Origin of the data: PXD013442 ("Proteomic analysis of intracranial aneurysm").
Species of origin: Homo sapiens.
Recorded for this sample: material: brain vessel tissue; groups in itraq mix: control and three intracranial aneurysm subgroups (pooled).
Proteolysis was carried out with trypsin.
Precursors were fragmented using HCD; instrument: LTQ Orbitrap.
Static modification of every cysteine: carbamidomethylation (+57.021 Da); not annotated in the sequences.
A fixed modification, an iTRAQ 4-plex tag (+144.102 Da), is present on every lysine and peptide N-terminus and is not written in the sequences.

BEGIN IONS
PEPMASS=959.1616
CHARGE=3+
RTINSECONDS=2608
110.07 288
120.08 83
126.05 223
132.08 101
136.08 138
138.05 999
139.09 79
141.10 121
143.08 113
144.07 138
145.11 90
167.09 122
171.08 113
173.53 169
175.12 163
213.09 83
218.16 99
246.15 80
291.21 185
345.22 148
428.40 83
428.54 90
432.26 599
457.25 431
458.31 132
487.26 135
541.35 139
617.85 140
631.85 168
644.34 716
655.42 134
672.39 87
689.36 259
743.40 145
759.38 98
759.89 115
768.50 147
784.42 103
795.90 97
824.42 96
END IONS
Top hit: KTHIQDNHDGTYTVAYVPDVTGR 90%
Mods: only the fixed ones
Molecular formula: C120[13C]6H195N35[15N]2O40
Monoisotopic mass: 2874.4504 Da
Precursor error: +4.4 ppm
Cleavages seen: 8 of 22
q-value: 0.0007
Protein match: Filamin-A (FLNA, P21333)
Protein positions: 1593-1615
Species: Homo sapiens
Matched peaks: 644.34 -> y6 | 432.26 -> y4 | 110.07 -> imm. H | 689.36 -> b9++ | 631.85 -> b8++ | 175.12 -> y1 | 768.50 -> b4 | 743.40 -> y7 | 136.08 -> imm. Y | 655.42 -> b3 | 759.89 -> b11-NH3++ | 759.38 -> b11-H2O++